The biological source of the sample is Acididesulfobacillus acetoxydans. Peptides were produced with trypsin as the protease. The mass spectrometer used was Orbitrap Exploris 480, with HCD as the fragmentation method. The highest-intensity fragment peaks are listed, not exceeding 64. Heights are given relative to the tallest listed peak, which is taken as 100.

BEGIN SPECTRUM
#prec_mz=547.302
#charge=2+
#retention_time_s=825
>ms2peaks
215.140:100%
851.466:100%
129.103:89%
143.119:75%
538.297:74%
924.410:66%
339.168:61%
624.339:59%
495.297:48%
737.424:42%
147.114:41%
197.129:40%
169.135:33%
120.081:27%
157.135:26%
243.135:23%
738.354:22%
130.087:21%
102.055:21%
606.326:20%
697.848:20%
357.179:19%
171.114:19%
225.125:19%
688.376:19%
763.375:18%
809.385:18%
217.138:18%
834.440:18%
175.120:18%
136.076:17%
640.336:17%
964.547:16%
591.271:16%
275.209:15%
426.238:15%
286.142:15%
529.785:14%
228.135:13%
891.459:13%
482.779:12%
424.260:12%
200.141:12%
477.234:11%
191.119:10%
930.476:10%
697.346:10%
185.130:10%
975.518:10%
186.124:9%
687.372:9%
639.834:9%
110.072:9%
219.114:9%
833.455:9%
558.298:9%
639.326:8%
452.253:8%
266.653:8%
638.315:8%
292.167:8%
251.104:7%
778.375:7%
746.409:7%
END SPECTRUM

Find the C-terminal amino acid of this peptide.
Lysine [K].

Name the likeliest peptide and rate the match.
ELNLEGYKK 99%

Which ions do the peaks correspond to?
y1 147.114, y2 275.209, y4 495.297, y5 624.339, y6 737.424, y7 851.466, y7(2+) 426.238, y8 964.547, y8(2+) 482.779, b2 243.135, b3 357.179, y1-18 129.103, y1-17 130.087, y5-18 606.326, y7-18 833.455, y7-17 834.440, b2-18 225.125, b3-18 339.168, b4-18 452.253, b6-18 638.315, a1 102.055, a2 215.140, precursor-18(2+) 538.297, LN-28 internal 200.141, LN internal 228.135, YK internal 292.167, Y immonium 136.076
Another precursor seems to contribute: GIDAFNSQDK [z=2] - b2 171.114, b3 286.142, y4 477.234, y7 809.385, y8 924.410